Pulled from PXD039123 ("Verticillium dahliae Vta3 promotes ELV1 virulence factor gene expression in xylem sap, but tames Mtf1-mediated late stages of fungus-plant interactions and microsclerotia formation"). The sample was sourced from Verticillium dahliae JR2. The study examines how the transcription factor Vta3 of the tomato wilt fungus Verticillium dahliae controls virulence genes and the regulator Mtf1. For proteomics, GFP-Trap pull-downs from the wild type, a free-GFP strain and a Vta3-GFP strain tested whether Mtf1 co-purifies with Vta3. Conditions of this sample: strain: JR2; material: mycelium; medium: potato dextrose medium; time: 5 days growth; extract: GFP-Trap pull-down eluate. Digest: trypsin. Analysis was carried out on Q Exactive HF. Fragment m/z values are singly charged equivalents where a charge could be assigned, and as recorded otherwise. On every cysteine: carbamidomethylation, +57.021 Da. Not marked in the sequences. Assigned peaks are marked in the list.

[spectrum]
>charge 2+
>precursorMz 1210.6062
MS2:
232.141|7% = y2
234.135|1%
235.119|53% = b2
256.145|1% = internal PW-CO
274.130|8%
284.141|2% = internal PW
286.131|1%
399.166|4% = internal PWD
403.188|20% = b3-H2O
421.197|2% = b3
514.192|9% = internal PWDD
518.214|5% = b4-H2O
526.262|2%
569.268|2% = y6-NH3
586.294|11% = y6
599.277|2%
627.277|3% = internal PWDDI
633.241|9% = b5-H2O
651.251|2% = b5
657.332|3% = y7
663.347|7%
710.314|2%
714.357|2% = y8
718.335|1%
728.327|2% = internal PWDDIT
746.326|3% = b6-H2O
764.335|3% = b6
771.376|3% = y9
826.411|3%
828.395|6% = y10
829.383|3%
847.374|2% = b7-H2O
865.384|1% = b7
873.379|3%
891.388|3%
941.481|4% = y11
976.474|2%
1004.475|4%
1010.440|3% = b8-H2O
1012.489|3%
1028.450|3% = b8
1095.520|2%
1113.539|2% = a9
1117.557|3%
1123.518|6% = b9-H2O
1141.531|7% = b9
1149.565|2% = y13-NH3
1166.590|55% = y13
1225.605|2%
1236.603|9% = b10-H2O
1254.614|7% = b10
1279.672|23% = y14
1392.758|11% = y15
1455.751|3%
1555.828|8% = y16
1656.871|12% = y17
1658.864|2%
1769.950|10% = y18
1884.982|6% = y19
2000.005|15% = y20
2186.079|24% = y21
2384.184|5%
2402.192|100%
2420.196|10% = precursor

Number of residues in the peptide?
Number of residues: 23.

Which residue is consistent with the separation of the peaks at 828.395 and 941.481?
The step is 113.086; leucine or isoleucine (L/I) has residue mass 113.084 and matches it.

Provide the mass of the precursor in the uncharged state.
That works out to 2419.198 Da: (m/z − 1.00728) × 2.

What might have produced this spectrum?
HPWDDITYILPQLGGGAPGAEGR (prob. 0.99)

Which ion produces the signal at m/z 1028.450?
m/z: 1028.450 | Ion: b8 | Description: the first 8 residues (HPWDDITY), charge 1+